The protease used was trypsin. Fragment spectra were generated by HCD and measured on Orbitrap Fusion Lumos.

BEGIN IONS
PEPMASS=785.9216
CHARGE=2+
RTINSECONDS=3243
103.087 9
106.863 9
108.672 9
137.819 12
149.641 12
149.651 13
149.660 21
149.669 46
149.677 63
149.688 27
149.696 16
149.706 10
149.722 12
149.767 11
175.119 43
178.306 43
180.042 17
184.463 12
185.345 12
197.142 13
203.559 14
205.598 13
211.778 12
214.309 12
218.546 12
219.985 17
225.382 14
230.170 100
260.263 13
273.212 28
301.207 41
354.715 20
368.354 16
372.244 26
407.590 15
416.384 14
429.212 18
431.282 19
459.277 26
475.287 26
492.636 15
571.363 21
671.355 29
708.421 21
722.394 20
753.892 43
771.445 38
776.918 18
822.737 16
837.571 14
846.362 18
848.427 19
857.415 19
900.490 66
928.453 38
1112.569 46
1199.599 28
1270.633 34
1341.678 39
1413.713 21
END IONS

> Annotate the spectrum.
mz,ion
175.119,y1
771.445,y8
900.490,y9
1112.569,y11
1199.599,y12
1270.633,y13
301.207,b1
372.244,b2
459.277,b3
671.355,b5
857.415,b7
928.453,b8
273.212,a1
431.282,a3
776.918,parent-H2O++
230.170,intact tag

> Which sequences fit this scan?
(+229.16)-AASPDEGALVNAAR (0.99)

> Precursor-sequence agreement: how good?
The theoretical value, m/z 785.9230, yields a relative error of -1.7 ppm.

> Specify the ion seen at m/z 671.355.
The identity of the m/z 671.355 peak is b5: the first 5 residues (AASPD), charge 1+.

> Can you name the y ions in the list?
y1, y8, y9, y11, y12 and y13.